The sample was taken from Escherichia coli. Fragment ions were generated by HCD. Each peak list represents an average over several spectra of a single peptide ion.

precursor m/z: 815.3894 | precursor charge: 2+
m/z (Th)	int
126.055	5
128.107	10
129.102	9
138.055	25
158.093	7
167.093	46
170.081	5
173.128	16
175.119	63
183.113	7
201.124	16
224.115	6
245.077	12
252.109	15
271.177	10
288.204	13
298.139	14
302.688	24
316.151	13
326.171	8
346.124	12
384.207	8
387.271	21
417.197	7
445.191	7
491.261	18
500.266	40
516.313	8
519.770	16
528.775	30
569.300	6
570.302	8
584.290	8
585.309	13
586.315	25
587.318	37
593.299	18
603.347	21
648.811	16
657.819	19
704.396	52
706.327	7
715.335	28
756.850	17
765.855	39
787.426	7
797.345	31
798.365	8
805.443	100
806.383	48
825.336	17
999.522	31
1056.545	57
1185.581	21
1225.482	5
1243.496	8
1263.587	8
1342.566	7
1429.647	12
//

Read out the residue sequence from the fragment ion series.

The neutral mass is 1628.764 Da for the 2+ precursor at m/z 815.3894.

Series: y; read from: C-terminus; start: water plus a proton (19.018):
y1 175.119: +156.101 = R
y2 288.204: +113.085 = L/I
y3 387.271: +99.067 = V
y4 516.313: +129.042 = E
y5 603.347: +87.034 = S
y6 704.396: +101.049 = T
y7 805.443: +101.047 = T
y ion 999.522: +194.079 = maybe G + H; order not shown
y ion 1056.545: +57.023 = G
y ion 1185.581: +129.036 = E
y ion 1429.647: +244.066 = maybe D + E; order not shown
End of the y ladder to MH+: 200.12 = maybe L/I + S, or T + V; order not shown

The b series is read from the N-terminus and starts from a proton (1.007):
b2 201.124: +200.117 = maybe L/I + S, or T + V; order not shown
b3 316.151: +115.027 = D
b4 445.191: +129.040 = E
b ion 825.336: +380.145 = a gap (residues unknown)
b ion 1243.496: +418.160 = a gap (residues unknown)
b ion 1342.566: +99.070 = V
Delta mass, final b ion to full peptide (MH+ minus water): 269.19 = maybe L/I + R; order not shown

Sequence with mass gaps: (200.117 Da)DEEG(194.079 Da)TTSEVLR. Leu and Ile weigh the same, so both are written L.

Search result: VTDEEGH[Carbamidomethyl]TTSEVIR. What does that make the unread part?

- VT: calculated 200.116, observed 200.117
- H[Carbamidomethyl]: calculated 194.080, observed 194.079
Whole peptide: calculated 1628.764 Da, measured 1628.764.

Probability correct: 0.99
Fragment matches:
| m/z | ion |
|---|---|
| 158.093 | y(1)-17 |
| 173.128 | a(2) |
| 175.119 | y(1) |
| 183.113 | b(2)-18 |
| 201.124 | b(2) |
| 224.115 | internal GH[Carbamidomethyl]-28 |
| 245.077 | internal DE |
| 252.109 | internal GH[Carbamidomethyl] |
| 271.177 | y(2)-17 |
| 288.204 | y(2) |
| 298.139 | b(3)-18 |
| 316.151 | b(3) |
| 346.124 | internal TDE |
| 387.271 | y(3) |
| 417.197 | a(4) |
| 445.191 | b(4) |
| 491.261 | y(8)-18(2+) |
| 500.266 | y(8)(2+) |
| 516.313 | y(4) |
| 519.770 | y(9)-18(2+) |
| 528.775 | y(9)(2+) |
| 584.290 | y(10)-18(2+) |
| 586.315 | y(5)-17 |
| 593.299 | y(10)(2+) |
| 603.347 | y(5) |
| 648.811 | y(11)-18(2+) |
| 657.819 | y(11)(2+) |
| 704.396 | y(6) |
| 706.327 | y(12)-18(2+) |
| 715.335 | y(12)(2+) |
| 756.850 | y(13)-18(2+) |
| 765.855 | y(13)(2+) |
| 787.426 | y(7)-18 |
| 797.345 | a(7) |
| 805.443 | y(7) |
| 806.383 | precursor-18(2+) |
| 825.336 | b(7) |
| 999.522 | y(8) |
| 1056.545 | y(9) |
| 1185.581 | y(10) |
| 1225.482 | b(11)-18 |
| 1243.496 | b(11) |
| 1342.566 | b(12) |
| 1429.647 | y(12) |